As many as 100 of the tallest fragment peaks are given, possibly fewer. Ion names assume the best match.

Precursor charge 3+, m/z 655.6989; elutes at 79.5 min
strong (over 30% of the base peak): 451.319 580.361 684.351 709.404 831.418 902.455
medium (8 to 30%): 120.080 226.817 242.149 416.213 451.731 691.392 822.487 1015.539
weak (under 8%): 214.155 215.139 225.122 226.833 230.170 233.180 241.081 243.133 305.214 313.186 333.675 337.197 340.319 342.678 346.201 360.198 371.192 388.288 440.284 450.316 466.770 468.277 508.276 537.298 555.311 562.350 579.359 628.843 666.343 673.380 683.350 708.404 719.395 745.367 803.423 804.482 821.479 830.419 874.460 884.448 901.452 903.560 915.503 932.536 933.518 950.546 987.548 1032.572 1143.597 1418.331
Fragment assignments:
mz,ion
120.080,immonium F
214.155,internal-LQ-CO
215.139,internal-LE-CO
225.122,internal-LE-H2O
242.149,internal-LQ
243.133,internal-LE
305.214,whole tag
313.186,internal-ALQ
346.201,y3-H2O^2
371.192,internal-QLE
440.284,a1
451.319,y1
466.770,y5-H2O^2
468.277,b1
537.298,b2-H2O
555.311,b2
562.350,y2-H2O
580.361,y2
666.343,b3-H2O
684.351,b3
691.392,y3-H2O
709.404,y3
803.423,a4
804.482,y4-H2O
822.487,y4
831.418,b4
874.460,a5
884.448,b5-H2O
902.455,b5
932.536,y5-H2O
933.518,y5-NH3
950.546,y5
987.548,a6
1015.539,b6
1143.597,b7
Interpretation: [TMTpro]-YSEFALQLEEK[TMTpro] (confidence 0.99)
Monoisotopic mass: 1964.0752 Da
Error: -0.2 ppm
Explained intensity: 85%
Bond coverage: 10 of 10
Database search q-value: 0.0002
Protein match: Small ribosomal subunit protein uS4B (rpsD2, Q6MIP0)

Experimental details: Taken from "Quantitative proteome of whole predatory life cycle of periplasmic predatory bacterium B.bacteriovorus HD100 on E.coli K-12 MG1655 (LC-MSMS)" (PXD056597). Sample from Bdellovibrio bacteriovorus HD100. Proteins were proteolysed with trypsin. Instrument of acquisition: Orbitrap Fusion Lumos.